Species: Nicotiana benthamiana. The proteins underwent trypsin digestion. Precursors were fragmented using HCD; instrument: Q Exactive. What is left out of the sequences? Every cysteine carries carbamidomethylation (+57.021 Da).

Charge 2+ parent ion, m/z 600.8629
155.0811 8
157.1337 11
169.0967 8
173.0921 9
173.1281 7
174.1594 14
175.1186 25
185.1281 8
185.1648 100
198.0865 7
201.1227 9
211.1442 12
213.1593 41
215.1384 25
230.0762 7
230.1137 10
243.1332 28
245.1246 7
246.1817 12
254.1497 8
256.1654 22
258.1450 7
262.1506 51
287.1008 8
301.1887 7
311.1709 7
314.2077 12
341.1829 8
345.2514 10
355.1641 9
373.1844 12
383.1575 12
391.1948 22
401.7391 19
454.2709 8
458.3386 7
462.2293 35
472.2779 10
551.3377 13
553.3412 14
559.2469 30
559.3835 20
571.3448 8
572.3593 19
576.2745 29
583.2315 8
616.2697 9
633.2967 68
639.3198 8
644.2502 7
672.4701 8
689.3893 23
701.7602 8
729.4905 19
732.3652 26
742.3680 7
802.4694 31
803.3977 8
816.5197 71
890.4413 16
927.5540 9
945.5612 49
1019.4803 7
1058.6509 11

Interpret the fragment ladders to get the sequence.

The neutral mass calculated from the precursor m/z 600.8629 and charge 2+ is 1199.711 Da.

y ions: C-terminus first, starting mass water plus a proton (19.018):
y2 246.1817: +227.1639 = possibly K + V
y3 345.2514: +99.0697 = V
y4 458.3386: +113.0872 = L/I
y5 559.3835: +101.0449 = T
y6 672.4701: +113.0866 = L/I
y7 729.4905: +57.0204 = G
y8 816.5197: +87.0292 = S
y9 945.5612: +129.0415 = E
y10 1058.6509: +113.0897 = L/I
From the last y ion to the whole peptide (MH+): 142.07 = tentatively A + A

Result: (142.07 Da)LESGLTLV(227.1639 Da), incomplete where a mass is shown. Each L may be isoleucine.

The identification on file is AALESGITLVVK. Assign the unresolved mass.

The gap of 142.07 is AA, calculated 142.074.
The gap of 227.1639 is VK, calculated 227.163.
Calculated mass 1199.713 Da; observed 1199.711 Da.

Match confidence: very strong
Fragment matches:
246.1817: y2
256.1654: b3
258.1450: internal-SGI
314.2077: internal-TLV
345.2514: y3
458.3386: y4
559.3835: y5
672.4701: y6
729.4905: y7
816.5197: y8
927.5540: y9-H2O
945.5612: y9
1058.6509: y10